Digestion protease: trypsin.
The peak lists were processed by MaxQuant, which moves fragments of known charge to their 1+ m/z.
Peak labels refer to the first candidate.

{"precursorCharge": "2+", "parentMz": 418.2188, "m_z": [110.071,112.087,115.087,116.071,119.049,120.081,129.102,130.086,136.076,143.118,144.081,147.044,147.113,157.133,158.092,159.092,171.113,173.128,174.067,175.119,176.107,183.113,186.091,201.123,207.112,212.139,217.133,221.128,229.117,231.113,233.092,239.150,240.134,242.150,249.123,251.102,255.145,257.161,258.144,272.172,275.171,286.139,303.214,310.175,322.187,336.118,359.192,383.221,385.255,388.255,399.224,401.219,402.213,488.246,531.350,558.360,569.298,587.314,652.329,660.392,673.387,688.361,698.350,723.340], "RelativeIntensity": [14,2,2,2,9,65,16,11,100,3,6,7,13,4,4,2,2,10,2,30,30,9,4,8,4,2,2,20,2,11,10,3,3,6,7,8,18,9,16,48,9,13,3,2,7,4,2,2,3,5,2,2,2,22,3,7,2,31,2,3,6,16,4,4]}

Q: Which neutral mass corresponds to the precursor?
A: That works out to 834.423 Da: (m/z − 1.00728) × 2.

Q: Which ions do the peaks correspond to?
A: 175.119 = y1 +R | 272.172 = y2 +P | 488.246 = y4 +SE | 587.314 = y5 +V | 688.361 = y6 +T | 249.123 = b2 +FT | 158.092 = y1-17 | 255.145 = y2-17 | 569.298 = y5-18 | 231.113 = b2-18 | 221.128 = a2 | 173.128 = internal-TV-28 | 183.113 = internal-TV-18 | 201.123 = internal-TV | 112.087 = imm R-17 | 120.081 = imm F

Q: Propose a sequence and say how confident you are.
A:
1. FTVSEPR (0.99)

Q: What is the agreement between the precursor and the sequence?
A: Error -0.6 ppm vs. calculated m/z 418.2191.

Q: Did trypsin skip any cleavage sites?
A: No, none.

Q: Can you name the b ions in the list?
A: b2.